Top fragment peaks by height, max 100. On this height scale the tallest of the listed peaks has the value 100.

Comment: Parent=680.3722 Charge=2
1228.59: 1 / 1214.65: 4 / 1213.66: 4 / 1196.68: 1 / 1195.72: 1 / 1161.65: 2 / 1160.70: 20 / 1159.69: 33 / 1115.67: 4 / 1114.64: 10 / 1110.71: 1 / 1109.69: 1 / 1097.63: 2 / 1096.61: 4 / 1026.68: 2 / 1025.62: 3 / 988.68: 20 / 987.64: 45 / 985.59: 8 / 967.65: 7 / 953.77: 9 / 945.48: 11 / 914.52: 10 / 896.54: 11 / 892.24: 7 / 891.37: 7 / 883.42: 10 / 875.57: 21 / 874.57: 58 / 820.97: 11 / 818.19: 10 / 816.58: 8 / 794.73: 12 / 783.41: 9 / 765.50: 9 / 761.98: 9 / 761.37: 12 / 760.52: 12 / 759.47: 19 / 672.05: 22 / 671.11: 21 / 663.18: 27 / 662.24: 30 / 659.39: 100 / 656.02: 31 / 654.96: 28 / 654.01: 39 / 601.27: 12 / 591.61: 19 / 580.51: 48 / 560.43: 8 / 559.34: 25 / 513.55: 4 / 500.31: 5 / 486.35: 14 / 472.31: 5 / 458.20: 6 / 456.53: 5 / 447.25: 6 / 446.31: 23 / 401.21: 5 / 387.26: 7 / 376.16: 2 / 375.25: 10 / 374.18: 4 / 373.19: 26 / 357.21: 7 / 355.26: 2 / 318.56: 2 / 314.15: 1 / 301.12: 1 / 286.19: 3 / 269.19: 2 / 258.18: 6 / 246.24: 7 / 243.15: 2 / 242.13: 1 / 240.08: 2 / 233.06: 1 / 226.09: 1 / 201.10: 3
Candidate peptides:
#1 LATEEKELEAVK [0.95]
Molecular formula: C59H102N14O22
Theoretical neutral mass: 1358.7293 Da
Source protein: Uncharacterized protein YGR130C (YGR130C, P53278)
Species: Saccharomyces cerevisiae
Peaks accounted for:
246.24: y2
258.18: a3
286.19: b3
387.26: a4
446.31: y4
447.25: y4 M+1
559.34: y5
560.43: y5 M+1
783.41: b7-H2O
816.58: y7
896.54: b8-H2O
914.52: b8
945.48: y8
1025.62: b9-H2O
1026.68: b9-H2O M+1
1096.61: b10-H2O
1114.64: b10
1115.67: b10 M+1
1213.66: b11
1214.65: b11 M+1

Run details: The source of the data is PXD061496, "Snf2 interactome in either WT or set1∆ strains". Species sampled: Saccharomyces cerevisiae. Experimental condition: material: Snf2-GFP affinity purification; extract: GFP nanobody pull-down, in-gel trypsin digest. Protein digestion was performed with trypsin. The instrument used was Orbitrap Fusion. Fragments were measured at unit resolution, so match them within 0.5 m/z.